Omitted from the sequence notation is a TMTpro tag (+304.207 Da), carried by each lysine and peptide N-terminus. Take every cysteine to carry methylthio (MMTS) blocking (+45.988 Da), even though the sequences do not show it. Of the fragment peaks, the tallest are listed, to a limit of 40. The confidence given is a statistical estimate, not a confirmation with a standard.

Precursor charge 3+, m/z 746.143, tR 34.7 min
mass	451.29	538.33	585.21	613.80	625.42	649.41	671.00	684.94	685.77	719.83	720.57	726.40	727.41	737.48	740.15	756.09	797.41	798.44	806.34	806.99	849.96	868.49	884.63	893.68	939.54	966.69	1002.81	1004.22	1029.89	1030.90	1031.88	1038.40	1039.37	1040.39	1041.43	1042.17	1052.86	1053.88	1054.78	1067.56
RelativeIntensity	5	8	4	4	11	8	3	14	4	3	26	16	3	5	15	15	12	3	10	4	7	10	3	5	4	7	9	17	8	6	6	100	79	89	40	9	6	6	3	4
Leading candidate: KKGAAAATSSK
Match probability: 0.99
Also possible: n/a
Modifications: only the fixed ones
Elemental formula: C74[13C]28H178N18[15N]8O27
Monoisotopic mass: 2235.4057 Da
Backbone bonds with an ion: 9 of 10
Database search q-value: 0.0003
From protein: Leydig cell tumor 10 kDa protein homolog (C19orf53, Q9UNZ5)
Position in protein: 86-96
Protein's organism: Homo sapiens
Fragment matches: [(720.57, "b6++"), (726.40, "y4"), (740.15, "prec-H2O+++"), (756.09, "b7++"), (684.94, "b5++"), (797.41, "y5"), (625.42, "y3"), (806.34, "b8++"), (868.49, "y6"), (649.41, "b4++"), (538.33, "y2"), (849.96, "b9++"), (451.29, "y1"), (737.48, "b1"), (893.68, "b10++"), (939.54, "y7"), (1067.56, "y9"), (727.41, "y4 M+1"), (798.44, "y5 M+1")]

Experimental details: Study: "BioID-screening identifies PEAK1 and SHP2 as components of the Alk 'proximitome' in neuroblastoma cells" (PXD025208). Organism of origin: Homo sapiens. Recorded for this sample: strain: neuroblastoma cell line expressing inducible ALK-BirA*; material: cells; extract: streptavidin pull-down of biotinylated proteins. The peptides come from proteins digested with trypsin. Instrument and fragmentation method: Orbitrap Fusion Lumos, CID. Expect fragment mass errors of up to 0.5 m/z.